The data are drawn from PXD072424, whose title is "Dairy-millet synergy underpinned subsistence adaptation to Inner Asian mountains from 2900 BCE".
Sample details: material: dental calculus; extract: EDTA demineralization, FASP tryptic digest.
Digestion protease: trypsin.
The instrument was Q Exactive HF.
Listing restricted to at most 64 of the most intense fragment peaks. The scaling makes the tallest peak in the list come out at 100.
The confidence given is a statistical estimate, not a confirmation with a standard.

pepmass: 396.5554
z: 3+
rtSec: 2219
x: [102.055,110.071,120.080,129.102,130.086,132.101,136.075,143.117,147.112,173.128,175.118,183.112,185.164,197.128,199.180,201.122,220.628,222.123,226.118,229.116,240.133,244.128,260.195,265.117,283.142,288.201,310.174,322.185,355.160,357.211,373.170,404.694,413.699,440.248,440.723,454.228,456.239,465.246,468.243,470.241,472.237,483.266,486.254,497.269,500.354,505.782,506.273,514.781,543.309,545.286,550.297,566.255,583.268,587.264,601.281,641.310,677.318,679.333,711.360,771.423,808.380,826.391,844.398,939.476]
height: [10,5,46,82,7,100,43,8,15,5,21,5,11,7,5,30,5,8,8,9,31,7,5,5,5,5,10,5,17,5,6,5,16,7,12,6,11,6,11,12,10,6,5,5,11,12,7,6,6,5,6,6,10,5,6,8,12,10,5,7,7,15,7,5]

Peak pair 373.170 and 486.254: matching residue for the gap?
gap=113.084; residue=leucine or isoleucine (L/I); residue mass=113.084

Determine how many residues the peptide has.
10 amino acid residues.

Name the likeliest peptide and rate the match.
Q[Deamidated]KDIDKDLVI
Est. probability: 99%

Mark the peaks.
a1 at 102.06, y1 at 132.10, b2-18 at 240.13, b3-18 at 355.16, int(KDI) at 357.21, b3 at 373.17, b7-18^2 at 413.70, b4-18 at 468.24, b8-18^2 at 470.24, int(KDID) at 472.24, b4 at 486.25, b5-18 at 583.27, b5 at 601.28, b6-18 at 711.36, b7-18 at 826.39, b7 at 844.40, b8-18 at 939.48

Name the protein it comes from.
SPARC (SPARC, P09486), residues 294 to 303.

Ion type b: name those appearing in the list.
b3, b4, b5 and b7.

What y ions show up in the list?
y1.